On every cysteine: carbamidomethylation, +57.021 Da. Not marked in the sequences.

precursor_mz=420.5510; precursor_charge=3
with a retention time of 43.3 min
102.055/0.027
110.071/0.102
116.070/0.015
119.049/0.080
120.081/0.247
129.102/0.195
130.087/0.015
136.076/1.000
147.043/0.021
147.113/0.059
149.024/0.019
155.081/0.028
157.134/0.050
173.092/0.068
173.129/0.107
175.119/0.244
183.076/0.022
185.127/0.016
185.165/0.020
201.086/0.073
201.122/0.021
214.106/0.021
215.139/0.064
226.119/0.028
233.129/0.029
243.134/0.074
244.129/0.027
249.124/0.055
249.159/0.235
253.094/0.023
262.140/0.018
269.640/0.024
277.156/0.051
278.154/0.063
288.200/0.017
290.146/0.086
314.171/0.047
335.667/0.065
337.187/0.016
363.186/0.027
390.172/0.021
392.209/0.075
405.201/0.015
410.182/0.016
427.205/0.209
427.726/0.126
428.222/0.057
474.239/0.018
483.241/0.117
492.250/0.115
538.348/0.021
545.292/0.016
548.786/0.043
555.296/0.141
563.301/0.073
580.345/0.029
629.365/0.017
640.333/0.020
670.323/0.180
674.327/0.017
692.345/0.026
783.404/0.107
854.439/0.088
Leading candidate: YLEALDKHDR
Probability correct: 99%
Other candidates: none close
Modified residues: none
Calculated mass: 1258.6306 Da
Error: +0.5 ppm
Bond coverage: 9 of 9
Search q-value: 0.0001
Measured neutral mass: 1258.631 Da
Residues whose order the peaks leave open: none
Ion assignments: 136.076 [Y immonium]; 175.119 [y1]; 249.159 [a2]; 427.205 [y3]; 670.323 [y5]; 555.296 [y4]; 427.726 [y7++]; 483.241 [y8-H2O++]; 492.250 [y8++]; 783.404 [y6]; 110.071 [H immonium]; 854.439 [y7]; 290.146 [y2]; 392.209 [y6++]; 243.134 [int LE]; 201.086 [int EA]; 173.092 [int EA-CO]; 335.667 [y5++]; 215.139 [int LE-CO]; 278.154 [y4++]; 277.156 [b2]; 157.134 [int AL-CO]; 314.171 [int LEA]; 548.786 [y9++]; 102.055 [E immonium]; 244.129 [int DK]; 269.640 [y4-NH3++]; 253.094 [int HD]; 183.076 [int EA-H2O]; 214.106 [y3++]; 185.127 [int AL]; 410.182 [y3-NH3]

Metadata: Cleavage enzyme: trypsin. MS instrument: Q Exactive.